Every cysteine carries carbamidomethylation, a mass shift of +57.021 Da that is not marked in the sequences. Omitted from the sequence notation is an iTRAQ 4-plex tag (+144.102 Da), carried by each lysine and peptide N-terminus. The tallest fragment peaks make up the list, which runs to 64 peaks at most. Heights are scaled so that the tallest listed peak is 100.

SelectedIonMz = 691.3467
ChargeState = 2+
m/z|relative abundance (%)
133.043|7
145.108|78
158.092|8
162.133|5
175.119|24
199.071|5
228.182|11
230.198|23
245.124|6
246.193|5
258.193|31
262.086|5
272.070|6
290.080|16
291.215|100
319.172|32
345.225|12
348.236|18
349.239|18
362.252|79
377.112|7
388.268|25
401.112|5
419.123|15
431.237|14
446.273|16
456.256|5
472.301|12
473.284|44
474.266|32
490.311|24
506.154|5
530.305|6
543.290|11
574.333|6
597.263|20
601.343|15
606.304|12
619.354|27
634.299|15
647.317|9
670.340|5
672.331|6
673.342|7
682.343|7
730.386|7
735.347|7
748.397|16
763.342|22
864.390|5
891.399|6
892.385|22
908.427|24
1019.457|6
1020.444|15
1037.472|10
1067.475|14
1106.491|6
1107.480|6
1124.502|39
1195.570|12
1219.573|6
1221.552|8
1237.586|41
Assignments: [(133.043, "C(cam) immonium"), (145.108, "intact tag"), (230.198, "a1"), (258.193, "b1"), (262.086, "int EC-28"), (272.070, "int EC-18"), (290.080, "int EC"), (291.215, "y1"), (345.225, "b2"), (362.252, "y2"), (377.112, "int SEC"), (401.112, "int ECE-18"), (419.123, "int ECE"), (446.273, "a3"), (456.256, "b3-18"), (472.301, "y3-18"), (473.284, "y3-17"), (474.266, "b3"), (490.311, "y3"), (506.154, "int SECE"), (601.343, "y4-18"), (606.304, "a4"), (619.354, "y4"), (634.299, "b4"), (682.343, "parent-18(2+)"), (730.386, "y5-18"), (735.347, "a5"), (748.397, "y5"), (763.342, "b5"), (864.390, "a6"), (891.399, "y6-17"), (892.385, "b6"), (908.427, "y6"), (1019.457, "y7-18"), (1020.444, "b7"), (1037.472, "y7"), (1106.491, "y8-18"), (1107.480, "y8-17"), (1124.502, "y8")]
ID: LSECEEQAK, 99%
Calculated monoisotopic mass: 1380.6799 Da | Mass error: -0.7 ppm | Explained intensity: 71% | Backbone bonds with an ion: 8 of 8 | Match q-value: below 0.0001 | From protein: Staphylococcal nuclease domain-containing protein 1 (Snd1, Q78PY7) | Position in protein: 149-157 | Taxon: Mus musculus | Neutral mass: 1380.679 Da | Residues the ladder does not order: none

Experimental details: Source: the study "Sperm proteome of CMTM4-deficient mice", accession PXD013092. Sample organism: Mus musculus. The sample: material: sperm; itraq mix: Cmtm4 knockout and wild type. Peptides were produced with trypsin as the protease. For these measurements the instrument was Q Exactive.